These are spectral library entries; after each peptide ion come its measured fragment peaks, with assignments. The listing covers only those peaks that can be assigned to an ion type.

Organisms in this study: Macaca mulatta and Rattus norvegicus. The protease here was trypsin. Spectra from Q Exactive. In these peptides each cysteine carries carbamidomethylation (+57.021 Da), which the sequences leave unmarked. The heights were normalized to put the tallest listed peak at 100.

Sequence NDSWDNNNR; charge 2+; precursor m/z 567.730
87.056 10 a1
88.040 36 imm. D
159.092 37 imm. W
175.119 32 y1
202.082 29 a2
213.049 25 b2-NH3
230.077 79 b2
289.162 10 y2
299.097 8 b3-H2O
317.110 10 b3
401.168 10 y6-NH3++
403.204 10 y3
517.245 54 y4
615.246 18 y5-NH3
632.273 100 y5
818.350 71 y6
905.380 76 y7
Confidence: secure, 99%

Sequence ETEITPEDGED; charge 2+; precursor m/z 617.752
86.097 35 imm. L/I
88.040 8 imm. D
102.055 60 a1
116.034 3 y1-H2O
134.045 42 y1
145.061 12 DG-CO internal
173.056 14 DG internal
187.071 12 GE internal
197.128 11 IT-H2O internal
199.108 25 TP internal
203.102 10 a2
213.086 31 b2-H2O
215.138 21 IT internal
227.102 44 PE internal
231.097 28 b2
243.133 9 EI internal
245.076 49 y2-H2O
263.087 10 y2
302.098 49 y3-H2O
326.171 21 TEI-H2O internal
328.149 10 TPE internal
342.129 66 b3-H2O
344.182 13 TEI internal
360.139 38 b3
399.152 24 PEDG internal
417.124 10 y4-H2O
435.135 42 y4
443.177 18 TPED internal
445.228 9 a4
455.214 13 b4-H2O
473.224 9 b4
528.194 27 PEDGE internal
556.261 36 b5-H2O
564.180 4 y5
574.268 18 b5
643.217 14 y6-H2O
661.229 100 y6
762.279 13 y7
Confidence: secure, 99%

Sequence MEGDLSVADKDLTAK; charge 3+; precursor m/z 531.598
129.102 100 y1-H2O
130.086 18 y1-NH3
147.112 29 y1
201.123 7 y2-NH3
218.150 12 y2
233.094 24 a2
286.138 5 GDL internal
319.197 7 y3
373.171 4 GDLS internal
432.278 6 y4
547.310 5 y5
666.849 5 y13++
675.404 4 y6
790.434 13 y7
861.472 20 y8
960.538 6 y9
1047.560 6 y10
Confidence: secure, 99%